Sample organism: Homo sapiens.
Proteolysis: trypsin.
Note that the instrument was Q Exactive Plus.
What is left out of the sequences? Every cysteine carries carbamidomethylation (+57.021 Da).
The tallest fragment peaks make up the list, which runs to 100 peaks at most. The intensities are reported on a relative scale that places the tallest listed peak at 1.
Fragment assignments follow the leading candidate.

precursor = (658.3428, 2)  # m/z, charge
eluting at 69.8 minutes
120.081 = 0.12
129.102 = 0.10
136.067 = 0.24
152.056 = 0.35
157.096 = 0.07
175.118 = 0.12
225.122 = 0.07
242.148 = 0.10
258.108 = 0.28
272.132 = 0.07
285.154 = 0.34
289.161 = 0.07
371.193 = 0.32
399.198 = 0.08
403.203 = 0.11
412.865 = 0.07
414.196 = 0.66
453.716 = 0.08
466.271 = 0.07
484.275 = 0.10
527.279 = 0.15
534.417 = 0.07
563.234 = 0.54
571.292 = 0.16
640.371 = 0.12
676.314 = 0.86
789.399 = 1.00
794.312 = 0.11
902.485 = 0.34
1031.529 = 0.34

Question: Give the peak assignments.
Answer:
  175.118 y1
  289.161 y2
  403.203 y3
  563.234 y4
  676.314 y5
  789.399 y6
  902.485 y7
  1031.529 y8
  157.096 b1
  285.154 b2
  414.196 b3
  527.279 b4
  640.371 b5
  272.132 y2-NH3
  571.292 y9-H2O²⁺
  129.102 a1
  258.108 internal QE
  371.193 internal QEL
  484.275 internal QELL

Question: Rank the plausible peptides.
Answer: (+43.01)-LQELLLCNNR
Est. probability: 0.90

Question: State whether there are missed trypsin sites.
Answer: None were missed.

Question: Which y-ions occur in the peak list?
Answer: y1, y2, y3, y4, y5, y6, y7 and y8.

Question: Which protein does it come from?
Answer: Geranylgeranyl transferase type-2 subunit alpha (RABGGTA, Q92696), residues 510 to 519.

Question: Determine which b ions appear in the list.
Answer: b1, b2, b3, b4 and b5.